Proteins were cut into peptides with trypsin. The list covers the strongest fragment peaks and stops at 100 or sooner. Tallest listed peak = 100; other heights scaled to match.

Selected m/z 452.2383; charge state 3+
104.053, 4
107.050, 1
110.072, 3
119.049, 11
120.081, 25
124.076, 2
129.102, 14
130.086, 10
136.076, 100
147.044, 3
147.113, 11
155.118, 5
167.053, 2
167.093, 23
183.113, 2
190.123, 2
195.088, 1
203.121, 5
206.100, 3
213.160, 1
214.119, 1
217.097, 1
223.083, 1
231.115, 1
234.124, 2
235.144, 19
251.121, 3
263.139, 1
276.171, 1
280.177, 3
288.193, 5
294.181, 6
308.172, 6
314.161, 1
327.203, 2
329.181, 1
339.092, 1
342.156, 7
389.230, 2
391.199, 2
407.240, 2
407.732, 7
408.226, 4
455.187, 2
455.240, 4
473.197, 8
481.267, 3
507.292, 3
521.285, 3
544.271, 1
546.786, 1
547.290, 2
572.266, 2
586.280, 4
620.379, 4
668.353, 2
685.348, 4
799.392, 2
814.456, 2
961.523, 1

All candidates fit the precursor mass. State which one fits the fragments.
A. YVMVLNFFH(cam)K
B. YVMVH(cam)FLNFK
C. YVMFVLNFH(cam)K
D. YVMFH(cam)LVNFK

It's D: YVMFH(cam)LVNFK. b and y ions that find a matching peak: 5 for A, 7 for B, 7 for C and 11 for D.

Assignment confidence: fairly confident, 90%
Assignments: 147.11 (y1) | 294.18 (y2) | 408.23 (y3) | 507.29 (y4) | 620.38 (y5) | 814.46 (y6) | 407.73 (y6 2+) | 961.52 (y7) | 481.27 (y7 2+) | 546.79 (y8 2+) | 263.14 (b2) | 129.10 (y1-H2O) | 130.09 (y1-NH3) | 276.17 (y2-H2O) | 391.20 (y3-NH3) | 235.14 (a2) | 203.12 (internal VM-CO) | 213.16 (internal LV) | 214.12 (internal VN) | 231.12 (internal VM) | 280.18 (internal H(cam)L-CO) | 308.17 (internal H(cam)L) | 314.16 (internal FH(cam)-CO) | 327.20 (internal LVN) | 342.16 (internal FH(cam)) | 407.24 (internal H(cam)LV) | 455.24 (internal FH(cam)L) | 473.20 (internal MFH(cam)) | 521.29 (internal H(cam)LVN) | 572.27 (internal VMFH(cam)) | 586.28 (internal MFH(cam)L) | 104.05 (immonium M) | 110.07 (immonium H) | 120.08 (immonium F) | 136.08 (immonium Y)